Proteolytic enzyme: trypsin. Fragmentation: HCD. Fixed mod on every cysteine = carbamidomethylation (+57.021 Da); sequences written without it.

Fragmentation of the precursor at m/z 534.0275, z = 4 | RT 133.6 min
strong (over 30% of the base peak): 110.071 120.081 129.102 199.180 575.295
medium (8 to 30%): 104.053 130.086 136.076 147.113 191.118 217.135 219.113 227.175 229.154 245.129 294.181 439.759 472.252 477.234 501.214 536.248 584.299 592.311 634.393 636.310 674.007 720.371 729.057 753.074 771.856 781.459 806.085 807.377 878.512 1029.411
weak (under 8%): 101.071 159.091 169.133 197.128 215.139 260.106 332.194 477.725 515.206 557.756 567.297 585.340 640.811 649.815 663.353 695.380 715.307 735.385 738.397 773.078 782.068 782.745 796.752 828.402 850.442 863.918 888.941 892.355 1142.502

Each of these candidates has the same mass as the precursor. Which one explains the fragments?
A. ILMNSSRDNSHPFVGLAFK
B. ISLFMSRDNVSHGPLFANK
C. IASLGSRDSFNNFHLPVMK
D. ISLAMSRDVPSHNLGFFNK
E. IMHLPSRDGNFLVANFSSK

It's A: ILMNSSRDNSHPFVGLAFK. The number of matched b and y ions is 10 for A, 5 for B, 3 for C, 2 for D and 5 for E.

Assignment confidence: very strong
Fragment matches: 104.053 (imm. M), 110.071 (imm. H), 120.081 (imm. F), 129.102 (y1-H2O), 130.086 (y1-NH3), 147.113 (y1), 191.118 (internal AF-CO), 199.180 (a2), 217.135 (internal LM-CO), 219.113 (internal AF), 227.175 (b2), 245.129 (internal LM), 294.181 (y2), 332.194 (internal LAF), 439.759 (y8²⁺), 585.340 (internal PFVGLA), 634.393 (y6), 636.310 (y17³⁺), 674.007 (y18³⁺), 735.385 (y13-H2O²⁺), 781.459 (y7), 828.402 (b15²⁺), 878.512 (y8)